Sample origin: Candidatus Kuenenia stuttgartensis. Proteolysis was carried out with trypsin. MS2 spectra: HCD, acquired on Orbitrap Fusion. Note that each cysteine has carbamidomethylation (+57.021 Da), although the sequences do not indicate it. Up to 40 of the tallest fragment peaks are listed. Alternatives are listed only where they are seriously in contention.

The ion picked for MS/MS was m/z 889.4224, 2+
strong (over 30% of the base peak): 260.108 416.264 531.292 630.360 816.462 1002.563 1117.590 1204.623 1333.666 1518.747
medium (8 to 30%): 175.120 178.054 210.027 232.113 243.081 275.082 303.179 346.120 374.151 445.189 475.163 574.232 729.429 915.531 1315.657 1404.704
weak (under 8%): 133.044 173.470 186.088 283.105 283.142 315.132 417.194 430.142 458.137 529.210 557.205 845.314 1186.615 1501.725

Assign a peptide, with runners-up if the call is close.
* VCNAESDSVSVVDIQR (prob. 99%)

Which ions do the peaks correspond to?
133.04 -> C(cam) immonium, 175.12 -> y(1), 186.09 -> internal NA, 232.11 -> a(2), 260.11 -> b(2), 275.08 -> internal CN, 303.18 -> y(2), 315.13 -> internal NAE, 346.12 -> internal CNA, 374.15 -> b(3), 416.26 -> y(3), 417.19 -> a(4), 445.19 -> b(4), 475.16 -> internal CNAE, 531.29 -> y(4), 557.21 -> b(5)-NH3, 574.23 -> b(5), 630.36 -> y(5), 729.43 -> y(6), 816.46 -> y(7), 845.31 -> b(8)-H2O, 915.53 -> y(8), 1002.56 -> y(9), 1117.59 -> y(10), 1186.62 -> y(11)-H2O, 1204.62 -> y(11), 1315.66 -> y(12)-H2O, 1333.67 -> y(12), 1404.70 -> y(13), 1501.73 -> y(14)-NH3, 1518.75 -> y(14)